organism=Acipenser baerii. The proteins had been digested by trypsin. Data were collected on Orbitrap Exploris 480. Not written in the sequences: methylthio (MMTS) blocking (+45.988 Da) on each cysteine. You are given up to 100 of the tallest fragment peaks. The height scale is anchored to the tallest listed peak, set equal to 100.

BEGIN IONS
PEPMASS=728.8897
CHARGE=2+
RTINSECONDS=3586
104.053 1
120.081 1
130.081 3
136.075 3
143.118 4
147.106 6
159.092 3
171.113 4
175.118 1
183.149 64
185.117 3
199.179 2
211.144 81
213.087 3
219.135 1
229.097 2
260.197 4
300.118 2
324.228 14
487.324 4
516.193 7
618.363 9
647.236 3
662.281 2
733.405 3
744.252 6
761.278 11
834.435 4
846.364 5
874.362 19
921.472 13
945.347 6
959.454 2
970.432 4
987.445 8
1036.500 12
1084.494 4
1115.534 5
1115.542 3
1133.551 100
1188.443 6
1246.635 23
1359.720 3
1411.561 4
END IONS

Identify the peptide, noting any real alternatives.
PILPDSTDMNILK - 0.99

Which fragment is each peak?
y10 1133.55, b2 211.14, a2 183.15, y11 1246.64, b3 324.23, y8 921.47, y9 1036.50, y5 618.36, int(PDSTD) 516.19, y4 487.32, y2 260.20, b10 1084.49, y7 834.44, int(PD) 213.09, int(PDSTDM) 647.24, y12 1359.72, y10-H2O 1115.54, int(PDS) 300.12, imm M 104.05

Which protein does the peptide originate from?
Vitellogenin (EOD39_12989, A0A662YPP2, Acipenser ruthenus), residues 926 to 938.

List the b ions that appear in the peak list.
b2, b3 and b10.

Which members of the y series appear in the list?
y2, y4, y5, y7, y8, y9, y10, y11 and y12.